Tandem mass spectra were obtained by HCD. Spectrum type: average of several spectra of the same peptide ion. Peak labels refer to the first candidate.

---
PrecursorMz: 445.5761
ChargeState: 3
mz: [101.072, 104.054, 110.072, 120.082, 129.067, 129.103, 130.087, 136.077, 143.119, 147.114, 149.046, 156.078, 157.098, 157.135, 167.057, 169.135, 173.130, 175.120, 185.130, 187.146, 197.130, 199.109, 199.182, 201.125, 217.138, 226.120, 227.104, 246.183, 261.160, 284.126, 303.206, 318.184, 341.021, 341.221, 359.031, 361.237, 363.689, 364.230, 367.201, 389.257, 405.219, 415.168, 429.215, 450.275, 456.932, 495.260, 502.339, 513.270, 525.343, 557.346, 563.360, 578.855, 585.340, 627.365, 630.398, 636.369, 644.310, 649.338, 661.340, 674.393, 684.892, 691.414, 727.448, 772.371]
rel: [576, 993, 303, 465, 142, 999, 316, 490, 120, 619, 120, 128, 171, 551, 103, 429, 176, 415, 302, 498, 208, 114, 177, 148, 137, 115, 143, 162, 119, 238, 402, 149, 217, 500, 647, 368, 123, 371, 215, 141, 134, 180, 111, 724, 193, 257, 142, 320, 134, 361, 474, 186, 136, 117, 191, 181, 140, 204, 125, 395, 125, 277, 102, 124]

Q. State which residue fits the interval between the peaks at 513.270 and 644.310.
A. Observed difference: 131.040. Matching residue: methionine (M). Residue mass: 131.040.

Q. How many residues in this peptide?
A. Residues: 12.

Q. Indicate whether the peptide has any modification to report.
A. None.

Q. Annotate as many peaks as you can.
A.
* 129.103 = y1-H2O
* 104.054 = M immonium
* 450.275 = y4
* 147.114 = y1
* 101.072 = Q immonium
* 563.360 = y5
* 120.082 = F immonium
* 303.206 = y3
* 674.393 = y6-NH3
* 513.270 = b5
* 130.087 = y1-NH3
* 691.414 = y6
* 495.260 = b5-H2O
* 284.126 = PEG internal
* 415.168 = PEGM internal
* 246.183 = y2
* 318.184 = IFG internal
* 644.310 = b6
* 772.371 = b7

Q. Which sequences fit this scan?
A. KTPEGMQIFGVK - confident

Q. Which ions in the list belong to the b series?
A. b5, b6 and b7.

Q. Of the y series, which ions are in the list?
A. y1, y2, y3, y4, y5 and y6.

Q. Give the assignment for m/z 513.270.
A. That's b5 at m/z 513.270, in other words the first 5 residues (KTPEG), charge 1+.